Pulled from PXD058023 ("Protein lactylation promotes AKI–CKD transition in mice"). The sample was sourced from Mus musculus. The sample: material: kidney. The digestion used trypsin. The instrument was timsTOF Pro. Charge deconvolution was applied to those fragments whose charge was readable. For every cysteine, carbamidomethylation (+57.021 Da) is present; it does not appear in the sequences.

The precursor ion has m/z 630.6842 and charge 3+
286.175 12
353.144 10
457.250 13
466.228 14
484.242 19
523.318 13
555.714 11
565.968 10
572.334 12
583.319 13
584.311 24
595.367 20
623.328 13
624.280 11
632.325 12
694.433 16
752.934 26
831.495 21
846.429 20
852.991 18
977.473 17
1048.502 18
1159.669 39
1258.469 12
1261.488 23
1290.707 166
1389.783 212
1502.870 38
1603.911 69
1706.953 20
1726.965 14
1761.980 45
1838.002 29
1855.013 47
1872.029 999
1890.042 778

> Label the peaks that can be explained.
y5 595.367 | y6 +V 694.433 | y7 +H 831.495 | y8++ +K[+86.0368] 523.318 | y9 +N 1159.669 | y10 +M 1290.707 | y11 +V 1389.783 | y12 +L 1502.870 | y13 +T 1603.911 | y15 +GT 1761.980 | b5-NH3 484.242 | prec 1890.042

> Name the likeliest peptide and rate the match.
- QGTTLVMNK[+86.0368]HVGHLLR	0.90

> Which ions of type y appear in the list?
y5, y6, y7, y8, y9, y10, y11, y12, y13 and y15.

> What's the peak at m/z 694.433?
The peak at m/z 694.433 is y6: the last 6 residues (VGHLLR), charge 1+.